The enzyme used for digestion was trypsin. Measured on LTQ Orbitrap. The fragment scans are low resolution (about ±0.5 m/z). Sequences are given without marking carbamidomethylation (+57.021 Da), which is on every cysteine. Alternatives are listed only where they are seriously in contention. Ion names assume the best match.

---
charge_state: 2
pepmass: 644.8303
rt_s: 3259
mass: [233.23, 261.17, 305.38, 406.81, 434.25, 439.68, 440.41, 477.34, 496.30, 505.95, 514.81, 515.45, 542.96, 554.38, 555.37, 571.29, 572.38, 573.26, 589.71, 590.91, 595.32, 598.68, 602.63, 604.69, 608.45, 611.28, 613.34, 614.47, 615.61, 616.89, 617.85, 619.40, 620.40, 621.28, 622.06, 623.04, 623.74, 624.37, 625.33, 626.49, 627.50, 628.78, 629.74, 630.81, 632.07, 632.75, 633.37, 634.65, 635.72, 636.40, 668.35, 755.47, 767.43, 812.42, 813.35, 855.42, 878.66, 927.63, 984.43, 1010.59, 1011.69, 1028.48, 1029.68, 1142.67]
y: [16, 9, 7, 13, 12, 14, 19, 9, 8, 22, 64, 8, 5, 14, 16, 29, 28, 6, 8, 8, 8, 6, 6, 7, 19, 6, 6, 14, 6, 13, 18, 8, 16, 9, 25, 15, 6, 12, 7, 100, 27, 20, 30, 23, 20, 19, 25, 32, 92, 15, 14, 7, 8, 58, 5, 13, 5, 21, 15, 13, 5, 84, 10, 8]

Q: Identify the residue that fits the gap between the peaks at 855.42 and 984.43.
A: The distance between the peaks is 129.01, which fits the residue mass of glutamate (E), 129.04.

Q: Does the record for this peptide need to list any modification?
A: No reportable modification.

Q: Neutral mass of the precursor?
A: The value is 1287.646 Da, the product of (m/z − 1.00728) and 2.

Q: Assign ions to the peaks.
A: 635.72 -> parent-H2O^2, 1028.48 -> y10, 514.81 -> y10^2, 812.42 -> y8, 571.29 -> y5, 233.23 -> a2, 984.43 -> b9, 406.81 -> y8^2, 855.42 -> b8, 434.25 -> y4, 477.34 -> b4, 261.17 -> b2, 1142.67 -> b11, 755.47 -> y7, 305.38 -> y3, 813.35 -> y8 13C

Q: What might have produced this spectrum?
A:
1. FITDGLAHESAK, 0.99

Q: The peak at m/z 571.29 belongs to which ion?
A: Assignment for m/z 571.29: y5, i.e. the last 5 residues (HESAK), charge 1+.

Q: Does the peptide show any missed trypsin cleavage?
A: No site was missed.

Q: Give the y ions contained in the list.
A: y3, y4, y5, y7, y8 and y10.

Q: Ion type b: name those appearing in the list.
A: b2, b4, b8, b9 and b11.